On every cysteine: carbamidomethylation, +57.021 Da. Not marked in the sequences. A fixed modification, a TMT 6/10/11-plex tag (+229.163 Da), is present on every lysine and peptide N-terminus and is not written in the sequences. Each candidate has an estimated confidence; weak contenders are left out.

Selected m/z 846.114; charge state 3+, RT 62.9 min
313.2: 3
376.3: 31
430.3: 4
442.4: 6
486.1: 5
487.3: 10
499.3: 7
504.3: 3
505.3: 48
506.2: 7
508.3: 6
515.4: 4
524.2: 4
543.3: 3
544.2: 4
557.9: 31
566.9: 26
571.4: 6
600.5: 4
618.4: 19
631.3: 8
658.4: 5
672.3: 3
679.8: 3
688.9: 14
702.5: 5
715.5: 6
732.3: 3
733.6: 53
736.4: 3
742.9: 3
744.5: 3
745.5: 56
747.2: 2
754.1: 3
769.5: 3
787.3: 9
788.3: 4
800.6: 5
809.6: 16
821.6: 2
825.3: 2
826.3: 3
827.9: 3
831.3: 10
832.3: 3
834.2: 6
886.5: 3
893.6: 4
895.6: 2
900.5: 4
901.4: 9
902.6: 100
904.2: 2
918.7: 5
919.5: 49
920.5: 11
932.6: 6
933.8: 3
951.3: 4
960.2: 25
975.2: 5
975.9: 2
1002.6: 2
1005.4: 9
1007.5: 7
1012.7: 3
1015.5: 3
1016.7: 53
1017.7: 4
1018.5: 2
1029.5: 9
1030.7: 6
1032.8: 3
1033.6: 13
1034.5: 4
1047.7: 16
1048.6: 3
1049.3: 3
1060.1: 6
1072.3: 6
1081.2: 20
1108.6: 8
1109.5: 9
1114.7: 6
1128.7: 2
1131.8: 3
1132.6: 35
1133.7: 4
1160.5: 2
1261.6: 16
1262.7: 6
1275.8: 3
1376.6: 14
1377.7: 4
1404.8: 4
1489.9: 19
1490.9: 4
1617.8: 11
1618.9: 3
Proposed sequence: VLEMETTVEDLQWDIEK, very high, 99%
Mods: only the fixed ones
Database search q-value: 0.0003
Protein: E3 ubiquitin-protein ligase BRE1B (RNF40, O75150)
Location: 272-288
Order not shown by the fragments: V1-L2
Peak identities: 376.3 y1; 442.4 b2; 487.3 y2-H2O; 505.3 y2; 506.2 y2 isotope; 557.9 b8-H2O++; 566.9 b8++; 571.4 b3; 618.4 y3; 631.3 b9++; 688.9 b10++; 702.5 b4; 715.5 y4-H2O; 733.6 y4; 745.5 b11++; 809.6 b12++; 831.3 b5; 832.3 b5 isotope; 901.4 y5-H2O; 902.6 b13++; 919.5 y5; 920.5 y5 isotope; 932.6 b6; 960.2 b14++; 1015.5 b7-H2O; 1016.7 b15++; 1033.6 b7; 1034.5 b7 isotope; 1047.7 y6; 1048.6 y6 isotope; 1081.2 b16++; 1132.6 b8; 1133.7 b8 isotope; 1261.6 b9; 1262.7 b9 isotope; 1275.8 y8; 1376.6 b10; 1377.7 b10 isotope; 1404.8 y9; 1489.9 b11; 1490.9 b11 isotope; 1617.8 b12; 1618.9 b12 isotope

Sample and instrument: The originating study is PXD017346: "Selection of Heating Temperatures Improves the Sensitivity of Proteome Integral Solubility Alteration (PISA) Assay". Organism: Homo sapiens. Protease used: trypsin. Setup: Orbitrap Fusion, CID. Fragment masses are of low resolution, good to about 0.5 m/z.